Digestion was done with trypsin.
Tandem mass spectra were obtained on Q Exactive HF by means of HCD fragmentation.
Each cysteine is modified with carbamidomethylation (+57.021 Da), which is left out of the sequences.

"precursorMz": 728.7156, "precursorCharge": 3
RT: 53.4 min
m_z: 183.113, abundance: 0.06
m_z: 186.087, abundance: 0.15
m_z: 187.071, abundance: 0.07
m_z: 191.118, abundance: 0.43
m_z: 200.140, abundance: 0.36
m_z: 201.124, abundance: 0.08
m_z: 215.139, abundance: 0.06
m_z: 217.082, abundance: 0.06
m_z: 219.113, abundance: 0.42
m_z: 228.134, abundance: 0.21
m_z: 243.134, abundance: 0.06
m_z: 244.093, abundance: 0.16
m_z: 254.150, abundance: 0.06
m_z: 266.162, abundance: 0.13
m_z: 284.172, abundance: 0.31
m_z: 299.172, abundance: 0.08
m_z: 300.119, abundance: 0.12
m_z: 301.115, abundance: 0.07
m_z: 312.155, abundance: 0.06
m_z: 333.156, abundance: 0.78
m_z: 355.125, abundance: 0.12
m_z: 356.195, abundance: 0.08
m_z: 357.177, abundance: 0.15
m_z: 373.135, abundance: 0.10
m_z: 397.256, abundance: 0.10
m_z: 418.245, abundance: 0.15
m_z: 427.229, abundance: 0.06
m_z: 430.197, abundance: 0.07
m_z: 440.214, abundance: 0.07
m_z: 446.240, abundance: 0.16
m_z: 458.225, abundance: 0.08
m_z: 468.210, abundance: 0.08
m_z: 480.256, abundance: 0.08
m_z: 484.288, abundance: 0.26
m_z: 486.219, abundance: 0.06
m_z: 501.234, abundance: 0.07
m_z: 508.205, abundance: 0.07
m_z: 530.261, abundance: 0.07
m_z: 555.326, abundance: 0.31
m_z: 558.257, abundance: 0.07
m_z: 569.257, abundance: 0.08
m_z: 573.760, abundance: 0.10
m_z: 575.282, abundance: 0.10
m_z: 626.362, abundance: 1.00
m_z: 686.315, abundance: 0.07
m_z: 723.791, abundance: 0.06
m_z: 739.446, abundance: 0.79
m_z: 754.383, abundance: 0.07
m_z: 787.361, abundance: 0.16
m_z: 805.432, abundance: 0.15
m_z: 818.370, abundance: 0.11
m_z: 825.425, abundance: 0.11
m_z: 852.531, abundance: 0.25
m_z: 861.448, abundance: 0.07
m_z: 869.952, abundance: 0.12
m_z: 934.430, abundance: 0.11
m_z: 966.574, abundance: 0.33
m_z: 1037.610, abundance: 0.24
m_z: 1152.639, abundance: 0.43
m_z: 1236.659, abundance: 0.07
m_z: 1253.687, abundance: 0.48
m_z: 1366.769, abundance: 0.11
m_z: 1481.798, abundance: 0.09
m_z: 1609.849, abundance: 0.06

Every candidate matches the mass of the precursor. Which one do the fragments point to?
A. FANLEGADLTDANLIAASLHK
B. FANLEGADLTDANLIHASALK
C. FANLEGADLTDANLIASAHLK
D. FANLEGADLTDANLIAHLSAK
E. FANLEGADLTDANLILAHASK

A, FANLEGADLTDANLIAASLHK.

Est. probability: 0.99
What each peak is: 284.172 y2; 397.256 y3; 484.288 y4; 555.326 y5; 626.362 y6; 739.446 y7; 852.531 y8; 966.574 y9; 1037.610 y10; 1152.639 y11; 1253.687 y12; 1366.769 y13; 1481.798 y14; 1609.849 y16; 805.432 y16^2; 869.952 y17^2; 219.113 b2; 333.156 b3; 446.240 b4; 575.282 b5; 818.370 b8; 266.162 y2-H2O; 1236.659 y12-NH3; 558.257 b5-NH3; 686.315 b7-NH3; 191.118 a2; 418.245 a4; 183.113 int SL-H2O; 186.087 int AN; 187.071 int EG; 200.140 int NL-CO; 201.124 int SL; 215.139 int LT; 217.082 int TD; 228.134 int NL; 243.134 int LE; 244.093 int GAD; 299.172 int ANL; 301.115 int DAN; 357.177 int NLE; 373.135 int EGAD